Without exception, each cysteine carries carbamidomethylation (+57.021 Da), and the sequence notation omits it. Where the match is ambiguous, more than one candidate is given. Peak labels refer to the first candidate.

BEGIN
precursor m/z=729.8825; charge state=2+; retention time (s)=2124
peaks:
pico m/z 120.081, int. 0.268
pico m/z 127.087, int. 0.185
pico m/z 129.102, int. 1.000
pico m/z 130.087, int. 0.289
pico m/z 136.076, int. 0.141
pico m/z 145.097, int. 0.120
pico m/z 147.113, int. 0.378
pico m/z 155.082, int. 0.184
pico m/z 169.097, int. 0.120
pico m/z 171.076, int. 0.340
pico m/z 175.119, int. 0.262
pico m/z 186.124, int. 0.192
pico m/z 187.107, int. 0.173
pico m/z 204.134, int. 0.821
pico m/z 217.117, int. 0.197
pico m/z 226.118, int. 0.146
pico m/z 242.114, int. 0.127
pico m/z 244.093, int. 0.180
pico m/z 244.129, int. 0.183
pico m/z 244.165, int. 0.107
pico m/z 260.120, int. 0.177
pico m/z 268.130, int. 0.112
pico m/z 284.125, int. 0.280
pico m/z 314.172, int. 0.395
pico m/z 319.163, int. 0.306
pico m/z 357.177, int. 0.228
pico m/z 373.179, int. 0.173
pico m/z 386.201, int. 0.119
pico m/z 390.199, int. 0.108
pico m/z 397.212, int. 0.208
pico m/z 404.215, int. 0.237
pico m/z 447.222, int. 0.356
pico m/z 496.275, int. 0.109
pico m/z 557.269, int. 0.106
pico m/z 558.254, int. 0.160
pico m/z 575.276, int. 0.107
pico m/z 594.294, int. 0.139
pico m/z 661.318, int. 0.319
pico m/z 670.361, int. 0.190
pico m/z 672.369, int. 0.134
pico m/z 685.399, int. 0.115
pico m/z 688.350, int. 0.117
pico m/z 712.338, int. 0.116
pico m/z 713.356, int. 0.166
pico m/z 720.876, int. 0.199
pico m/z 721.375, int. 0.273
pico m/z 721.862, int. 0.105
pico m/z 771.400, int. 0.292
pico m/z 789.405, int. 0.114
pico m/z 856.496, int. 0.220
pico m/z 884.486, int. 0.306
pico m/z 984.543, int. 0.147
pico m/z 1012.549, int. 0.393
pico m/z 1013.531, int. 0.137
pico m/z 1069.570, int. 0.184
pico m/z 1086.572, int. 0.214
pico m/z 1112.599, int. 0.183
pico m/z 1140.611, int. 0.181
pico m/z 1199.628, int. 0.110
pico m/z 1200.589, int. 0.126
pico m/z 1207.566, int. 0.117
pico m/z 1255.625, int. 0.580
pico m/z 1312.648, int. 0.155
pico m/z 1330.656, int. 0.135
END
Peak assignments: 147.113 y1 | 204.134 y2 | 319.163 y3 | 390.199 y4 | 447.222 y5 | 575.276 y6 | 688.350 y7 | 789.405 y8 | 1086.572 y11 | 373.179 b3 | 670.361 b6 | 771.400 b7 | 386.201 b7 2+ | 884.486 b8 | 1012.549 b9 | 1069.570 b10 | 1140.611 b11 | 1255.625 b12 | 1312.648 b13 | 129.102 y1-H2O | 130.087 y1-NH3 | 186.124 y2-H2O | 187.107 y2-NH3 | 557.269 y6-H2O | 558.254 y6-NH3 | 984.543 a9 | 1112.599 a11 | 720.876 parent-H2O 2+ | 721.375 parent-NH3 2+ | 244.093 int(GAD)
Candidates, best first:
1) [+42.0106]-SSRPTVTIQGADGK [99%]
Mods: acetylation on the N-terminus
Chemical formula: C60H103N19O23
Calculated monoisotopic mass: 1457.7474 Da
Mass error: +2.1 ppm
Share of listed intensity explained: 57%
Backbone bonds with an ion: 9 of 13
Order not shown by the fragments: S1-R3, P4-V6

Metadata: The sample originates from Sporothrix sp. The peptides result from digestion with trypsin. The measurements used Orbitrap Exploris 480 as the mass spectrometer and HCD for fragmentation.